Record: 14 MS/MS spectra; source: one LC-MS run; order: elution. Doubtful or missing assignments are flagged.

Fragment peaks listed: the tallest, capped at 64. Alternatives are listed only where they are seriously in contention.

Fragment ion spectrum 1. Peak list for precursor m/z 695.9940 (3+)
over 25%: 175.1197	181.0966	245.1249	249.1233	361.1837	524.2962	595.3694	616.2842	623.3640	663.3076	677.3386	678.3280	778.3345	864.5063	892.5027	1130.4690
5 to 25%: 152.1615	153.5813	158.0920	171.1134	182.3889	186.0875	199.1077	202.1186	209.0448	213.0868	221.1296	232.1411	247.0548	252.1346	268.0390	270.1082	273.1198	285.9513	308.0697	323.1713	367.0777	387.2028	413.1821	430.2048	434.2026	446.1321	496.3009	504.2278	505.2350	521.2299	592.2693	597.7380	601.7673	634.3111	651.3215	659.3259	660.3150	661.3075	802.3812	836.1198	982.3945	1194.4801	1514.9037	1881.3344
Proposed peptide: RAAPGAVPTAPDGM(+15.99)N(+0.98)ASGSEGR (confidence 99%)
Modified residues: oxidation on M14 and deamidation on N15
Formula: C83H136N28O33S
Protein match: Peptidoglycan-associated protein (pal, A0A0K2GHI3)
Organism: Nitrospira moscoviensis
Observed mass: 2084.960 Da
Identified fragments:
* 623.3640 = b7
* 595.3694 = a7
* 175.1197 = y1
* 663.3076 = y7
* 524.2962 = b6
* 181.0966 = y3 2+
* 864.5063 = a10
* 1130.4690 = y12-CH4SO
* 892.5027 = b10
* 361.1837 = y3
* 778.3345 = y8
* 1194.4801 = y12
* 592.2693 = y6
* 158.0920 = y1-NH3
* 430.2048 = y4-H2O
* 982.3945 = y10
* 270.1082 = int(PDG)
* 232.1411 = y2
* 597.7380 = y12 2+
* 505.2350 = y5
* 496.3009 = a6

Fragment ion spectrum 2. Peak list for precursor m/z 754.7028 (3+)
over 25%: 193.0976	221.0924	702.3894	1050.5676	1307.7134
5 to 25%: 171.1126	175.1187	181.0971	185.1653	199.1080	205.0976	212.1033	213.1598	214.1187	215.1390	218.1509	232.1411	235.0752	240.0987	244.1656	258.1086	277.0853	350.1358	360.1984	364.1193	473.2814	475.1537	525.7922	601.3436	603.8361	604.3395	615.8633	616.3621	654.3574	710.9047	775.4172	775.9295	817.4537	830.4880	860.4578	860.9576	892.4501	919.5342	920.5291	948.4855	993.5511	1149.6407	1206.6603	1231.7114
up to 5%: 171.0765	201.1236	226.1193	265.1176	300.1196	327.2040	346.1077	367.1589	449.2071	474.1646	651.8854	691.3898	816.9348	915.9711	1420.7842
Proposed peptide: GYEQSM(+15.99)EITGVGYKTQIQGR picked at isotope +1 (confidence 98%)
Modified residues: oxidation on M6
Formula: C96H153N27O34S
Protein match: Large ribosomal subunit protein uL6 (rplF, A0A0K2G9V7)
Organism: Nitrospira moscoviensis
Observed mass: 2261.087 Da (M+1 peak)
Identified fragments:
* 193.0976 = a2
* 1050.5676 = y9
* 221.0924 = b2
* 702.3894 = y6
* 1307.7134 = y12
* 654.3574 = y12 2+
* 240.0987 = int(EQ-H2O)
* 1206.6603 = y11
* 364.1193 = int(SM(+15.99)E)
* 830.4880 = y7
* 860.9576 = y16-CH4SO 2+ isotope
* 360.1984 = y3
* 473.2814 = y4
* 175.1187 = y1
* 601.3436 = y5
* 232.1411 = y2
* 775.4172 = y14 2+
* 860.4578 = y16-CH4SO 2+
* 604.3395 = y11 2+ isotope
* 993.5511 = y8
* 350.1358 = b3
* 258.1086 = int(EQ)
* 235.0752 = int(SM(+15.99))
* 710.9047 = y13 2+
* 277.0853 = int(M(+15.99)E)
* 525.7922 = y9 2+
* 215.1390 = int(IT)
* 892.4501 = y16 2+
* 1149.6407 = y10
* 603.8361 = y11 2+
* 214.1187 = int(GVG)
* 346.1077 = int(SM(+15.99)E-H2O)
* 1420.7842 = y13

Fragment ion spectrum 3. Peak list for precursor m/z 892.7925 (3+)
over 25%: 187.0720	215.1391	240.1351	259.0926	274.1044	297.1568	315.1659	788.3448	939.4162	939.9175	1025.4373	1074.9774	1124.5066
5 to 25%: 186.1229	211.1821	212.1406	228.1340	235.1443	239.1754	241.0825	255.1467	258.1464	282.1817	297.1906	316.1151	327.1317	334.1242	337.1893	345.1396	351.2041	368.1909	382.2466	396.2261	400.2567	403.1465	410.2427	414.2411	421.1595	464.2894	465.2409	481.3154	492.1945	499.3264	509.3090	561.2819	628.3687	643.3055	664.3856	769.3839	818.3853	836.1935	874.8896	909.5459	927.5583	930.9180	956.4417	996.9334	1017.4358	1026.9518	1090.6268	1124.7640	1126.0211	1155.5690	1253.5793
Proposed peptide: EIKKELSVYVDDTAKPAPAQASGEE picked at isotope +1 (confidence 85%)
Modified residues: none
Formula: C116H187N29O43
Protein match: DNA-directed RNA polymerase subunit omega (rpoZ, A0A0K2GC18)
Organism: Nitrospira moscoviensis
Observed mass: 2675.356 Da (M+1 peak)
Identified fragments:
* 297.1568 = int(PAQ)
* 259.0926 = y2-H2O
* 274.1044 = int(SGE)
* 240.1351 = int(APA)
* 215.1391 = a2
* 939.4162 = y10-NH3
* 788.3448 = y8
* 421.1595 = y4
* 909.5459 = b8-H2O
* 345.1396 = int(ASGE)
* 499.3264 = b4
* 927.5583 = b8
* 334.1242 = y3
* 403.1465 = y4-H2O
* 1155.5690 = y12
* 492.1945 = y5
* 337.1893 = int(PAPA)
* 956.4417 = y10
* 1090.6268 = b9
* 628.3687 = b5
* 316.1151 = y3-H2O
* 481.3154 = b4-H2O

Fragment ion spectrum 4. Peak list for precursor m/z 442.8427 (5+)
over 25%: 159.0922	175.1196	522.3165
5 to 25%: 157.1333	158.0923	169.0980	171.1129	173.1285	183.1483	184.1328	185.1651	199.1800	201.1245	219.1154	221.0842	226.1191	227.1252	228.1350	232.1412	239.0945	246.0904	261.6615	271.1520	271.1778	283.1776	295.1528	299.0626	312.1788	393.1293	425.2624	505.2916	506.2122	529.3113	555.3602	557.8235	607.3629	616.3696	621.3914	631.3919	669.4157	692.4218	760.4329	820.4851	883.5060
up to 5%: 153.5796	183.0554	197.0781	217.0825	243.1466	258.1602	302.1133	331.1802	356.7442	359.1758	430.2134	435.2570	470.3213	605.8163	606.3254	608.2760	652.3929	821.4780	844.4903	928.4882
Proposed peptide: LGGMM(+15.99)VWDLNKKQAVPLHR picked at isotope +1 (confidence 85%); alternatively LGGM(+15.99)MVWDLNKKQAVPLHR picked at isotope +1 (confidence 10%)
Modified residues: oxidation on M5
Formula: C98H161N29O25S2
Observed mass: 2209.177 Da (M+1 peak)
Identified fragments, taking the likeliest candidate:
* 522.3165 = y4
* 159.0922 = imm. W
* 175.1196 = y1
* 228.1350 = b3
* 425.2624 = y3
* 312.1788 = y2
* 261.6615 = y4 2+
* 692.4218 = y6
* 820.4851 = y7
* 393.1293 = int(GGMM(+15.99))
* 171.1129 = b2
* 158.0923 = y1-NH3
* 295.1528 = y2-NH3
* 621.3914 = y5
* 246.0904 = int(GGM)
* 505.2916 = y4-NH3
* 506.2122 = b5
* 243.1466 = int(NK)
* 302.1133 = int(WD)
* 359.1758 = b4
* 331.1802 = a4

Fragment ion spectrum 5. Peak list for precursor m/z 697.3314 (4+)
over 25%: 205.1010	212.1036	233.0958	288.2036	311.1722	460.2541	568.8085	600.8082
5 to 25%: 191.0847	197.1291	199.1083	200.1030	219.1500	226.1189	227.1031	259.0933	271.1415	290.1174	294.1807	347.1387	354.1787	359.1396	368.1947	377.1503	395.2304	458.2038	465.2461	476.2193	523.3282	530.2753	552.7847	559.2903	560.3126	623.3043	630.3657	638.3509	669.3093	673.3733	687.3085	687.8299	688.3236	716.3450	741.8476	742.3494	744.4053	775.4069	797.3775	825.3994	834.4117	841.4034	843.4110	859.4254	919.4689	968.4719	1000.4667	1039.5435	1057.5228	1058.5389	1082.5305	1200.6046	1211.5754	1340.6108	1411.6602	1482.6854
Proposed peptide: TMGSVPNVGLM(+15.99)AQAAEEYGSHDKTFK picked at isotope +2 (confidence 90%); alternatively TMGSVPNVGLM(+15.99)AQ(+0.98)AAEEYGSHDKTFK picked at isotope +1 (confidence 10%)
Modified residues: oxidation on M11
Formula: C119H186N32O41S2
Protein match: Isocitrate dehydrogenase [NADP] (idh, A0A0K2G8E9)
Organism: Nitrospira moscoviensis
Observed mass: 2785.296 Da (M+2 peak)
Identified fragments, taking the likeliest candidate:
* 205.1010 = a2
* 233.0958 = b2
* 311.1722 = int(VPN)
* 919.4689 = y8
* 1082.5305 = y9
* 458.2038 = b5-H2O
* 841.4034 = y15 2+
* 359.1396 = b4-H2O
* 1340.6108 = y11
* 843.4110 = b9
* 1211.5754 = y10
* 1482.6854 = y13
* 1411.6602 = y12
* 476.2193 = b5
* 687.3085 = b7
* 742.3494 = y13 2+ isotope
* 294.1807 = y2
* 523.3282 = y4
* 347.1387 = int(M(+15.99)AQ)
* 741.8476 = y13 2+
* 271.1415 = int(NVG)
* 290.1174 = b3
* 368.1947 = int(PNVG)
* 395.2304 = y3
* 797.3775 = b23 3+
* 377.1503 = b4
* 669.3093 = b7-H2O
* 638.3509 = y5
* 825.3994 = b9-H2O
* 775.4069 = y6

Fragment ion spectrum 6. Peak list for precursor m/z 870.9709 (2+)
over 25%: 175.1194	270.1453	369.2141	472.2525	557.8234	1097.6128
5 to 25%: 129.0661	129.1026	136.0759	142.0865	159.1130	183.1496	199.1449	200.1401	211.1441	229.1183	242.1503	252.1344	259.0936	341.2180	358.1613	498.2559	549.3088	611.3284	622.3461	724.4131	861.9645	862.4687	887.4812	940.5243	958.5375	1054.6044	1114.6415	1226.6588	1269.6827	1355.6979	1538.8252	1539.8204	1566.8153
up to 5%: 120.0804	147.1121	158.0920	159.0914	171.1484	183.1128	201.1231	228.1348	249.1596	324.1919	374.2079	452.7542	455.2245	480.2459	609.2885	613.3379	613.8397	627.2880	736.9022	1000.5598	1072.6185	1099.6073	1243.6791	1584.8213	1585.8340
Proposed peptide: (+27.99)-IQVEEPIYIRPAER (confidence 90%)
Modified residues: formylation on the N-terminus
Formula: C78H125N21O24
Observed mass: 1739.927 Da
Identified fragments:
* 270.1453 = b2
* 175.1194 = y1
* 557.8234 = y9 2+
* 369.2141 = b3
* 472.2525 = y4
* 1097.6128 = y9-NH3
* 622.3461 = y10 2+
* 498.2559 = b4
* 1114.6415 = y9
* 887.4812 = y7-NH3
* 862.4687 = precursor-H2O 2+ isotope
* 1566.8153 = b13
* 242.1503 = a2
* 142.0865 = b1
* 229.1183 = int(VE)
* 611.3284 = y5-NH3
* 1226.6588 = y10-NH3
* 1355.6979 = y11-NH3
* 183.1496 = int(PI-CO)
* 358.1613 = int(VEE)
* 341.2180 = a3
* 1539.8204 = a13 isotope
* 211.1441 = int(PI)
* 259.0936 = int(EE)
* 1538.8252 = a13
* 549.3088 = y9-NH3 2+
* 1269.6827 = b10
* 252.1344 = b2-H2O
* 861.9645 = precursor-H2O 2+
* 724.4131 = y6-NH3
* 136.0759 = imm. Y
* 200.1401 = int(QV-CO)
* 201.1231 = int(VE-CO)
* 452.7542 = y7 2+
* 455.2245 = y4-NH3
* 1000.5598 = y8-NH3
* 480.2459 = b4-H2O
* 613.8397 = y10-H2O 2+ isotope
* 158.0920 = y1-NH3
* 613.3379 = y10-H2O 2+
* 1243.6791 = y10
* 228.1348 = int(QV)
* 374.2079 = int(PIY)
* 609.2885 = b5-H2O

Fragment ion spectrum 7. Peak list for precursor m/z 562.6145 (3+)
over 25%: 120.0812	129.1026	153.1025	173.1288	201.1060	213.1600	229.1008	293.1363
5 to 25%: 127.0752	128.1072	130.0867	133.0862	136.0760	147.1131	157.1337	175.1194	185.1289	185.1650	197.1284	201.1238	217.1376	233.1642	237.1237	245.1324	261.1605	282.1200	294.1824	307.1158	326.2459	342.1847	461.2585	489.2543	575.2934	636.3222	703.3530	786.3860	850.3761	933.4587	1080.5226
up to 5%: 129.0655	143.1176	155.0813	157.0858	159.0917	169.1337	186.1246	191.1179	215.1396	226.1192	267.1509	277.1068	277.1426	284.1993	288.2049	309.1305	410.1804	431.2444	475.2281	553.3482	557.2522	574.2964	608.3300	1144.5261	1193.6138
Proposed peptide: SIPMLFFM(+15.99)GAGSHFK (confidence 95%)
Modified residues: oxidation on M8
Formula: C79H116N18O19S2
Protein match: Urate oxidase N-terminal domain-containing protein (NITMOv2_4065, A0A0K2GHX6)
Organism: Nitrospira moscoviensis
Observed mass: 1684.822 Da
Specificity: one end was not made by the enzyme
Identified fragments:
* 173.1288 = a2
* 120.0812 = imm. F
* 129.1026 = y1-H2O
* 703.3530 = y7
* 342.1847 = int(IPM)
* 575.2934 = y5
* 201.1238 = b2
* 489.2543 = int(PMLF)
* 147.1131 = y1
* 636.3222 = int(PMLFF)
* 294.1824 = y2
* 933.4587 = y9-CH4SO
* 130.0867 = y1-NH3
* 1080.5226 = y10-CH4SO
* 786.3860 = y8-CH4SO
* 282.1200 = int(GSH)
* 431.2444 = y3
* 1193.6138 = y11-CH4SO
* 1144.5261 = y10

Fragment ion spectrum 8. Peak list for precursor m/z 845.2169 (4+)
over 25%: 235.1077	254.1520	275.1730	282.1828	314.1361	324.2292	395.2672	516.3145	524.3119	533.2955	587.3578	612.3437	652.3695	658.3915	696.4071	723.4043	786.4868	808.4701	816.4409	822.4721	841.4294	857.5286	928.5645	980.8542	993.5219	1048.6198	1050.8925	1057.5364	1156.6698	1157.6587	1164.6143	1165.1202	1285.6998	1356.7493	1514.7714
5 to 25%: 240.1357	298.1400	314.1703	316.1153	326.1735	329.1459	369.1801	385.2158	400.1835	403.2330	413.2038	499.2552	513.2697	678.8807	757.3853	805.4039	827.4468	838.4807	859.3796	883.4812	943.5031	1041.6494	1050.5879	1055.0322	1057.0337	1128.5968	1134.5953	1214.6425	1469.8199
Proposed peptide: VKPLLAEQAVSQKDVDDAIAEDLAAKAALQGAK picked at isotope +1 (confidence 85%)
Modified residues: none
Formula: C147H250N40O50
Protein match: RND efflux system, membrane fusion protein (NITMOv2_0024, A0A0K2G6A9)
Organism: Nitrospira moscoviensis
Observed mass: 3376.838 Da (M+1 peak)
Identified fragments:
* 658.3915 = y7
* 857.5286 = y9
* 1356.7493 = y14
* 928.5645 = y10
* 786.4868 = y8
* 324.2292 = int(PLL)
* 587.3578 = y6
* 1165.1202 = y23 2+ isotope
* 1156.6698 = y12
* 275.1730 = y3
* 1285.6998 = y13
* 395.2672 = int(PLLA)
* 652.3695 = int(PLLAEQ)
* 524.3119 = int(PLLAE)
* 1164.6143 = y23 2+
* 516.3145 = y5
* 403.2330 = y4
* 316.1153 = int(AED)
* 1041.6494 = y11
* 678.8807 = y14 2+
* 329.1459 = int(AEQ)
* 314.1703 = int(LAE)
* 400.1835 = int(AEQA)
* 1469.8199 = y15

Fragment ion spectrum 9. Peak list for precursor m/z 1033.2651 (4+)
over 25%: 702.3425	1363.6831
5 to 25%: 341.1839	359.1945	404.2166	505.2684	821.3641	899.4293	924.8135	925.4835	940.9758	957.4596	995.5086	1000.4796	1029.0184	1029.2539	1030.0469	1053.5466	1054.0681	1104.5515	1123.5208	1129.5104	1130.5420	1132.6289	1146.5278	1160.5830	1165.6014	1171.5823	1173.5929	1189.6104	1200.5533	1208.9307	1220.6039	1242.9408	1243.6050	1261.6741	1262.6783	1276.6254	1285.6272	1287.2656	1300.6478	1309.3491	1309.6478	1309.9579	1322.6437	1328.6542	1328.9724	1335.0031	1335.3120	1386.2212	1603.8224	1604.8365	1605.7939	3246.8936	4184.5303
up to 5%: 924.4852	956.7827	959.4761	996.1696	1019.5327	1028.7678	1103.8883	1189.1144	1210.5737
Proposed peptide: ATSVVRYLIEEGGIDRTMISAGGYADTRPVESNDTEAGK picked at isotope +1 (confidence 90%)
Modified residues: none
Formula: C174H282N50O64S
Protein match: OmpA-like domain-containing protein (NITMOv2_2507, A0A0K2GD97)
Organism: Nitrospira moscoviensis
Observed mass: 4129.031 Da (M+1 peak)
Identified fragments:
* 702.3425 = y13 2+
* 1363.6831 = b26 2+
* 505.2684 = y5
* 1146.5278 = y11
* 1285.6272 = b36 3+
* 1604.8365 = b15 isotope
* 1132.6289 = b10
* 1208.9307 = b34 3+
* 1603.8224 = b15
* 404.2166 = y4
* 1129.5104 = y11-NH3
* 1262.6783 = b11 isotope
* 1189.6104 = b23 2+ isotope
* 1261.6741 = b11
* 1160.5830 = b22 2+
* 821.3641 = y8
* 1029.0184 = precursor-NH3 4+ isotope
* 341.1839 = b4-H2O
* 359.1945 = b4
* 1189.1144 = b23 2+
* 956.7827 = y28 3+
* 1028.7678 = precursor-NH3 4+

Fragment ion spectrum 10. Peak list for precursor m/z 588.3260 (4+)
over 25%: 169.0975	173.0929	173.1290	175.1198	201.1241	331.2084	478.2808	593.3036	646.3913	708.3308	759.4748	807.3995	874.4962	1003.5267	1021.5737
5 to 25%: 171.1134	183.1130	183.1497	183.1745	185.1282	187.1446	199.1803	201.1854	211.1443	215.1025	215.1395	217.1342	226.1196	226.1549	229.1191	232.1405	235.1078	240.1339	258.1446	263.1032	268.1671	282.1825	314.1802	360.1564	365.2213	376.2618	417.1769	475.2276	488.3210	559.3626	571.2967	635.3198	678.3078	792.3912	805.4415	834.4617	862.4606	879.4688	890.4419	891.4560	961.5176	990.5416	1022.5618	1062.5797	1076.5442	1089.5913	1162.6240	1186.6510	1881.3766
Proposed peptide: SLYDRLGGKPAITAVVDDFVGR picked at isotope +1 (confidence 90%)
Modified residues: none
Formula: C105H169N29O32
Protein match: Hemoglobin-like protein HbN (Modular protein) (Modular protein) (NITMOv2_4131, A0A0K2GHS1)
Organism: Nitrospira moscoviensis
Observed mass: 2349.275 Da (M+1 peak)
Identified fragments:
* 708.3308 = y6
* 173.1290 = a2
* 175.1198 = y1
* 478.2808 = y4
* 593.3036 = y5
* 807.3995 = y7
* 201.1241 = b2
* 331.2084 = y3
* 232.1405 = y2
* 990.5416 = b9
* 282.1825 = int(PAI)
* 183.1130 = b2-H2O
* 635.3198 = b5
* 314.1802 = y3-NH3
* 571.2967 = b11-NH3 2+

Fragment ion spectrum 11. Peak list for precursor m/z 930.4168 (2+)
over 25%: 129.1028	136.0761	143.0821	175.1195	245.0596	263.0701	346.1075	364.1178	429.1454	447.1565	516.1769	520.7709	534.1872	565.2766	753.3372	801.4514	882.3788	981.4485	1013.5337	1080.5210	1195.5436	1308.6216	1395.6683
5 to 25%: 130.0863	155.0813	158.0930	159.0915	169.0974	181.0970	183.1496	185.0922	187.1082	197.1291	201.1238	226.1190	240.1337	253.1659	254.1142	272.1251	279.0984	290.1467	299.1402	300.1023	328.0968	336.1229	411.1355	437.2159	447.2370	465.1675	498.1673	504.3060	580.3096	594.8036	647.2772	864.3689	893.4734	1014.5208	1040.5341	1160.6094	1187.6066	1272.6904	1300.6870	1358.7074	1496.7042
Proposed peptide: (+27.99)-SM(+15.99)TTSLDVVEGMQFDR (confidence 90%)
Modified residues: formylation on the N-terminus and oxidation on M2
Formula: C76H122N20O30S2
Protein match: Chaperonin GroEL (groEL, A0A0K2G9S5)
Organism: Nitrospira moscoviensis
Observed mass: 1858.819 Da
Identified fragments:
* 175.1195 = y1
* 753.3372 = y6
* 447.1565 = b4-H2O
* 981.4485 = y8
* 1195.5436 = y10
* 882.3788 = y7
* 1080.5210 = y9
* 346.1075 = b3-H2O
* 263.0701 = b2
* 534.1872 = b5-H2O
* 245.0596 = b2-H2O
* 1395.6683 = y12
* 364.1178 = b3
* 1308.6216 = y11
* 565.2766 = y4
* 437.2159 = y3
* 465.1675 = b4
* 201.1238 = int(SL)
* 290.1467 = y2
* 647.2772 = b6-H2O
* 158.0930 = y1-NH3
* 1496.7042 = y13
* 336.1229 = a3
* 864.3689 = y7-H2O

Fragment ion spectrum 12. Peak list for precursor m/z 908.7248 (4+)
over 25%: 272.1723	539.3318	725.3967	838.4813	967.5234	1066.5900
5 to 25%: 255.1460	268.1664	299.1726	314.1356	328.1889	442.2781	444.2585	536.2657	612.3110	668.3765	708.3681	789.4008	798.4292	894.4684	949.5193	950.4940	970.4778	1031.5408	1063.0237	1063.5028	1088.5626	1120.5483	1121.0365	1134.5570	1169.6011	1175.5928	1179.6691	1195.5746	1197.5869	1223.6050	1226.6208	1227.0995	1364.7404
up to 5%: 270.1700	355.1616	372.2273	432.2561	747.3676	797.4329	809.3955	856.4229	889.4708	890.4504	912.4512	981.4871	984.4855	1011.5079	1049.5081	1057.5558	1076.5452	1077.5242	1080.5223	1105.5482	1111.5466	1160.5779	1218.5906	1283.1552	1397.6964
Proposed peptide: VLDPLM(+15.99)HQLRNDEFKDDAINALVELGEPAVPR picked at isotope +1 (confidence 80%); alternatively VLDPLM(+15.99)HQLRNDEFKDDAIN(+0.98)ALVELGEPAVPR (confidence 10%)
Protein match: HEAT repeat domain-containing protein (NITMOv2_1179, A0A0K2G9J4)
Organism: Nitrospira moscoviensis
Observed mass: 3630.870 Da (M+1 peak)
Identified fragments, taking the likeliest candidate:
* 725.3967 = y7
* 539.3318 = y5
* 967.5234 = y9
* 1066.5900 = y10
* 838.4813 = y8
* 272.1723 = y2
* 255.1460 = y2-NH3
* 668.3765 = y6
* 328.1889 = b3
* 299.1726 = int(AIN)
* 1179.6691 = y11
* 894.4684 = y24 3+
* 708.3681 = y7-NH3
* 949.5193 = y9-H2O
* 950.4940 = b8
* 1197.5869 = y22-H2O 2+
* 1364.7404 = y13
* 1226.6208 = b21 2+
* 442.2781 = y4
* 268.1664 = int(PAV)
* 789.4008 = b13 2+
* 270.1700 = y5 2+
* 1077.5242 = b18 2+
* 984.4855 = b16 2+
* 1283.1552 = b22 2+
* 355.1616 = int(GEPA)

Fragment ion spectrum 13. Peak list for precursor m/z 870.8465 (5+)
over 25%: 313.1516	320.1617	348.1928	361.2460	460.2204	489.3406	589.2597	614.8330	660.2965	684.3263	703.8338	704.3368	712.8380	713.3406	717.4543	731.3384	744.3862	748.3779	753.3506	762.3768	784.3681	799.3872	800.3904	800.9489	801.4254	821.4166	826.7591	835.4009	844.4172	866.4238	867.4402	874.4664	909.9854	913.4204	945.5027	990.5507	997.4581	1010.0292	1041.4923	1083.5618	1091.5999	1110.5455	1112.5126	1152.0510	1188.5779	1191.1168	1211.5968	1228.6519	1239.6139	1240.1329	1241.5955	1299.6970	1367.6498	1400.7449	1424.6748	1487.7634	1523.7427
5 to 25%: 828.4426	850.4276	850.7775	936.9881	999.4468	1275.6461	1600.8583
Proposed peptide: YGTFFHLMLEQGVYLAPSQFEAAFLSTAHTSADIDKTIK picked at isotope +2 (confidence 85%); alternatively YGTFFHLMLEQGVYLAPSQ(+0.98)FEAAFLSTAHTSADIDKTIK picked at isotope +1 (confidence 10%)
Modified residues: none
Formula: C201H299N47O59S
Protein match: Glutamate-1-semialdehyde 2,1-aminomutase (hemL, A0A0K2GJ57)
Organism: Nitrospira moscoviensis
Observed mass: 4349.196 Da (M+2 peak)
Identified fragments, taking the likeliest candidate:
* 945.5027 = y18 2+
* 713.3406 = b12 2+ isotope
* 313.1516 = int(PSQ)
* 1083.5618 = y20 2+
* 1091.5999 = y10
* 712.8380 = b12 2+
* 1424.6748 = b12
* 826.7591 = y23 3+
* 874.4664 = y16 2+
* 489.3406 = y4
* 1010.0292 = y19 2+
* 1523.7427 = b13
* 1228.6519 = y11
* 744.3862 = y14 2+
* 997.4581 = b8
* 1110.5455 = b9
* 909.9854 = y17 2+
* 1487.7634 = y14
* 990.5507 = y9
* 589.2597 = int(PSQFE)
* 866.4238 = b7
* 717.4543 = y6
* 361.2460 = y3
* 762.3768 = b13 2+
* 660.2965 = int(PSQFEA)
* 460.2204 = int(PSQF)
* 1191.1168 = y22 2+
* 1299.6970 = y12
* 704.3368 = b12-H2O 2+ isotope
* 1400.7449 = y13
* 614.8330 = y11 2+
* 684.3263 = b11 2+
* 320.1617 = int(GVY)
* 348.1928 = int(YLA)
* 1367.6498 = b11
* 703.8338 = b12-H2O 2+
* 835.4009 = b14-NH3 2+
* 850.4276 = y24 3+
* 936.9881 = y18-NH3 2+
* 1600.8583 = y15

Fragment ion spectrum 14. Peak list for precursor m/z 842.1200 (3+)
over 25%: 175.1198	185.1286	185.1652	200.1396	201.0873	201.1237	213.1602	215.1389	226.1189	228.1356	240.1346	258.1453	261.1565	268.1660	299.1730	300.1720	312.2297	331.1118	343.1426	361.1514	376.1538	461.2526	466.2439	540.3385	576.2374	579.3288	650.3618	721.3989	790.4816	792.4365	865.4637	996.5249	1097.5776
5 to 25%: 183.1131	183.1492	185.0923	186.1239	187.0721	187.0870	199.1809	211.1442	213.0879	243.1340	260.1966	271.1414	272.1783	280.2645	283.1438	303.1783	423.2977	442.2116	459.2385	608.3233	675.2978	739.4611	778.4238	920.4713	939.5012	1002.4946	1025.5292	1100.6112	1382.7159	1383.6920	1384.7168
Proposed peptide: SSWLLALGGGVVGDITGFAAAIYQR picked at isotope +2 (confidence 99%)
Modified residues: none
Formula: C116H180N30O33
Protein match: 3-dehydroquinate synthase (aroB, A0A0K2G9M9)
Organism: Nitrospira moscoviensis
Observed mass: 2523.338 Da (M+2 peak)
Identified fragments:
* 721.3989 = y6
* 1097.5776 = y10
* 996.5249 = y9
* 792.4365 = y7
* 175.1198 = y1
* 228.1356 = int(LGG)
* 650.3618 = y5
* 343.1426 = b3-H2O
* 466.2439 = y3
* 361.1514 = b3
* 579.3288 = y4
* 299.1730 = int(ALGG)
* 1382.7159 = y13
* 939.5012 = y8
* 271.1414 = int(GGGV)
* 303.1783 = y2

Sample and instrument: The analysed material came from Nitrospira moscoviensis. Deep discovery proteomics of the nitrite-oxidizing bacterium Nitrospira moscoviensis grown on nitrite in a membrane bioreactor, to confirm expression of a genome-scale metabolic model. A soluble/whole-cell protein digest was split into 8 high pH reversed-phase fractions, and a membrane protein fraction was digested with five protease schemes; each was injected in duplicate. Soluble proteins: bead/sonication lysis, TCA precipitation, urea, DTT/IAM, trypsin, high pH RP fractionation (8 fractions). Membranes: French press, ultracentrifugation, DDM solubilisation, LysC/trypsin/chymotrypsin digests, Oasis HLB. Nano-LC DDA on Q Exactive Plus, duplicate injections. Sample conditions: strain: M-1; genome: NZ_CP011801.1; material: cells; medium: NOB mineral salts medium with nitrite; setting: membrane bioreactor, steady state; extract: membrane protein fraction (DDM solubilised). The digest was prepared with trypsin.